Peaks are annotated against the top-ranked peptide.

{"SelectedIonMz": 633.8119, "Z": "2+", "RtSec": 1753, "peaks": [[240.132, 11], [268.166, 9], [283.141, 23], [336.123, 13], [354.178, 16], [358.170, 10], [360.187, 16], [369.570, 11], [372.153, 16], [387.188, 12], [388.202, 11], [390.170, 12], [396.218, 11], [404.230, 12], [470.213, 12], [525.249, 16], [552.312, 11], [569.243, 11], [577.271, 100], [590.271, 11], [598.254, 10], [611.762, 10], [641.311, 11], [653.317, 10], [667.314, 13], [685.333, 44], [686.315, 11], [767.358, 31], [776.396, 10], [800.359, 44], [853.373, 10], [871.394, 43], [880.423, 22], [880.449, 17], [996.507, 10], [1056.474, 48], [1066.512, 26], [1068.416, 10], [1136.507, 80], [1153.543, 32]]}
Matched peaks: 268.166 (b_3); 283.141 (internal PGQ); 354.178 (internal PGQA); 372.153 (internal GQAN[+0.9840]); 396.218 (b_4); 577.271 (y_10 2+); 653.317 (b_7); 667.314 (y_5-H2O); 685.333 (y_5); 800.359 (y_6); 853.373 (y_7-H2O); 871.394 (y_7); 1056.474 (y_9); 1136.507 (y_10-NH3); 1153.543 (y_10)
Best match: LPGQAN[+0.9840]AFYER 0.98
Calculated mass: 1265.6041 Da
Precursor mass error: +4.1 ppm
Intensity explained: 60%
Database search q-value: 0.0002
Residues the ladder does not order: F8-R11

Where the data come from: This one is from Caulobacter vibrioides NA1000. Recorded for this sample: strain: NA1000; material: whole cells. enzyme=trypsin. Instrument = timsTOF Pro.